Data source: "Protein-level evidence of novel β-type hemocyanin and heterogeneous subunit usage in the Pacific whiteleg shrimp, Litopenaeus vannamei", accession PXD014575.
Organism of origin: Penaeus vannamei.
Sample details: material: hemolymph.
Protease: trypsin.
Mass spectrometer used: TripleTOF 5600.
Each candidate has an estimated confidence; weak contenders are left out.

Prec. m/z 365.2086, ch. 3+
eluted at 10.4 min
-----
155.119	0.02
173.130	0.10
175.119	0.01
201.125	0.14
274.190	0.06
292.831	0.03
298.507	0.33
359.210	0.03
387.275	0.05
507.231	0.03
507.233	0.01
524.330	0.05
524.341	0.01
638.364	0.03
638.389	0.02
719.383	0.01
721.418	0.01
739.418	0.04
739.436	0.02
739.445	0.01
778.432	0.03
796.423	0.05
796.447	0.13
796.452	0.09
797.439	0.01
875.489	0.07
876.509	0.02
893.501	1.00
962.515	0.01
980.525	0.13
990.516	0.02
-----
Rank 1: LSPGTNHIVR 0.99
PTMs: none; Mass error: -0.0 ppm; Intensity explained: 87%; Bonds covered: 9 of 9; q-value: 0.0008; Order not fixed by the main ion series: none
What each peak is: 173.130 a2 | 175.119 y1 | 201.125 b2 | 274.190 y2 | 298.507 y8^3+ | 359.210 precursor-H2O^3+ | 387.275 y3 | 507.233 int. PGTNH | 524.330 y4 | 638.364 y5 | 721.418 y6-H2O | 739.418 y6 | 778.432 y7-H2O | 796.447 y7 | 875.489 y8-H2O | 893.501 y8 | 962.515 y9-H2O | 980.525 y9